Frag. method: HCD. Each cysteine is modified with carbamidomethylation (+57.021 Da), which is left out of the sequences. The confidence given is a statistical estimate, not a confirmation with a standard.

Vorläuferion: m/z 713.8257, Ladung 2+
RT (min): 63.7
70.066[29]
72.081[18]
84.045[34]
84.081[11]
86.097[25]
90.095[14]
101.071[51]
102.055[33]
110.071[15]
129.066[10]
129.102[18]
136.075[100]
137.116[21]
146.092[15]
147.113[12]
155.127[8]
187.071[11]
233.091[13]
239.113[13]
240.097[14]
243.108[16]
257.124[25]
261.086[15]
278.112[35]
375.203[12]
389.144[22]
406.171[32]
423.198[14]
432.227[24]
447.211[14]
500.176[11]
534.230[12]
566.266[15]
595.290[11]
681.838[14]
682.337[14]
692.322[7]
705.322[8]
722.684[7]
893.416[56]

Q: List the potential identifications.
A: {"YNQQPSNYGPMK": 0.99}

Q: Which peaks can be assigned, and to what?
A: 70.066 is P immonium | 84.045 is Q-NH3 immonium | 84.081 is K-NH3 immonium | 101.071 is Q immonium | 129.102 is y1-H2O | 136.075 is Y immonium | 147.113 is y1 | 243.108 is NQ internal | 257.124 is QQ internal | 261.086 is b2-NH3 | 278.112 is b2 | 375.203 is y3 | 389.144 is b3-NH3 | 406.171 is b3 | 432.227 is y4 | 447.211 is y8^2+ | 534.230 is b4 | 566.266 is y10-H2O^2+ | 595.290 is y5 | 893.416 is y8

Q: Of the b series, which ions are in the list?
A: b2, b3 and b4.